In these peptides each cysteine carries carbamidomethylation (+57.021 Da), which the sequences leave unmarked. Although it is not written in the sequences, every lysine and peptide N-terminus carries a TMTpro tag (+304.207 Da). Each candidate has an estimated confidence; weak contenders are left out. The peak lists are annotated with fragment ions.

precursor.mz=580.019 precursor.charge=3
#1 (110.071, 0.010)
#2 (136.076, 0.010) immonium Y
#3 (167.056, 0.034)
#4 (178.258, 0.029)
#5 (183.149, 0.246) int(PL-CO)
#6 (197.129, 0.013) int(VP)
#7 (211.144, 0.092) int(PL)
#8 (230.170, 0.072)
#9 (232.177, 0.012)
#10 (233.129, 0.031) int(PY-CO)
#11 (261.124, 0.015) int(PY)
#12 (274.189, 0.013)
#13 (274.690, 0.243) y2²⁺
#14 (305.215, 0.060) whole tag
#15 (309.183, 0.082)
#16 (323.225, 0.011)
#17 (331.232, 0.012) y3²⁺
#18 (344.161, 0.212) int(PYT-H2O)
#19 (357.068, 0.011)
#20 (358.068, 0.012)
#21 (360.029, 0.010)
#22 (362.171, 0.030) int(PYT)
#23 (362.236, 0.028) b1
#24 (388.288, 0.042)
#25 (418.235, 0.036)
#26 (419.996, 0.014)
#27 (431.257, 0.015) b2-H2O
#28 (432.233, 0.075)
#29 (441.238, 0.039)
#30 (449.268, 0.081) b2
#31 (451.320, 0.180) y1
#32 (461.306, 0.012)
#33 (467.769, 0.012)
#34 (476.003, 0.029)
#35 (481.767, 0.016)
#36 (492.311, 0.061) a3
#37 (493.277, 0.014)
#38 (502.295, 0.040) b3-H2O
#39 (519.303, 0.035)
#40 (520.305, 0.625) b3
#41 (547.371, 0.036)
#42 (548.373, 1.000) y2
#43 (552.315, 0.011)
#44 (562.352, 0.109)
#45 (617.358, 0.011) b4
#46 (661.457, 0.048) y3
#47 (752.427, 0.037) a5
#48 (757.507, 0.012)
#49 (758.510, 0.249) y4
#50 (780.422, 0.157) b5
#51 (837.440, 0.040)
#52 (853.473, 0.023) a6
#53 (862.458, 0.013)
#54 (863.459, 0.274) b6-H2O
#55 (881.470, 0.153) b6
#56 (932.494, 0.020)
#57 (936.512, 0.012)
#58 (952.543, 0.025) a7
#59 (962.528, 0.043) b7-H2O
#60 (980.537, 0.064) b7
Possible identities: {"GSAPYTVPLPK": "99%"}
Formula: C69[13C]14H134N14[15N]4O21 | Intensity explained: 82% | Bonds covered: 10 of 10 | From protein: MICOS complex subunit Mic60 (Immt, Q8CAQ8) | Protein's organism: Mus musculus | Measured neutral mass: 1737.035 Da | Residues whose order the peaks leave open: none

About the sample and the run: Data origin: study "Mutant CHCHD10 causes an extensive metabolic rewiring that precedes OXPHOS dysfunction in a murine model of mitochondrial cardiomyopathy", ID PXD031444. The analysed material came from Mus musculus. Conditions of this sample: material: heart. The proteins were cleaved with trypsin. Peptides were fragmented with HCD and the spectra were recorded on Orbitrap Fusion Lumos.